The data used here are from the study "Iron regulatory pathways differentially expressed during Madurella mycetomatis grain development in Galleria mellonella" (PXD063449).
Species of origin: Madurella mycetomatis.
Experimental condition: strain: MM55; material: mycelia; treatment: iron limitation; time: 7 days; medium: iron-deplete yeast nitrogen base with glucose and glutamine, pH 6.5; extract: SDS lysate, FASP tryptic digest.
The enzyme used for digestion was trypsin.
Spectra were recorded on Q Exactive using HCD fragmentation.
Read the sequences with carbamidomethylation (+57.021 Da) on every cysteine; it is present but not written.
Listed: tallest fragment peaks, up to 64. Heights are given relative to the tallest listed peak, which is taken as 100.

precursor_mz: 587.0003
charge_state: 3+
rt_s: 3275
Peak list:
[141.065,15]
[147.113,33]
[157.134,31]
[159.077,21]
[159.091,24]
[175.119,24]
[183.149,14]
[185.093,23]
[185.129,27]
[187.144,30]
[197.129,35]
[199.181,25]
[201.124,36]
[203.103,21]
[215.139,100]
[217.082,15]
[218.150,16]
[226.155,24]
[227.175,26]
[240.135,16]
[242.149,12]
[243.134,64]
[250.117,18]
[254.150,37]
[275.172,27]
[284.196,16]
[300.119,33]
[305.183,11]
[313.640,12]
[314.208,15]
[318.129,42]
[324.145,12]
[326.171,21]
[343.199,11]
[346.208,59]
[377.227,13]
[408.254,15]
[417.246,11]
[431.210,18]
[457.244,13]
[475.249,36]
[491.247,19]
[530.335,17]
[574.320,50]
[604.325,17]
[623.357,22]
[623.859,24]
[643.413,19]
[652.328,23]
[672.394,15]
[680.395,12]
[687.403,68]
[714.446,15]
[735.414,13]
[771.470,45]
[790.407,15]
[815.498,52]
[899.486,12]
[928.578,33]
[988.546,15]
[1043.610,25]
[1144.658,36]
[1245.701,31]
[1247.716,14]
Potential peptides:
1. GTIEITTDLKLVEAGAK | 99%
Modifications: none; Molecular formula: C77H135N19O27; Monoisotopic mass: 1757.9775 Da; Cleavages seen: 13 of 16; From protein: 60S acidic ribosomal protein P0 (MMYC01_207371, A0A175VXJ7); Position in protein: 148-164; Order taken from the database: G1-T2, I3-I5
Assignments: 687.403 y7, 346.208 y4, 815.498 y8, 574.320 y6, 318.129 int TTD, 254.150 b3-18, 475.249 y5, 201.124 y2-17, 1144.658 y11, 147.113 y1, 300.119 int TTD-18, 928.578 y9, 1245.701 y12, 275.172 y3, 1043.610 y10, 623.859 y12(2+)+i, 623.357 y12(2+), 159.077 b2, 218.150 y2, 141.065 b2-18, 408.254 y8(2+), 735.414 y14-18(2+), 457.244 y5-18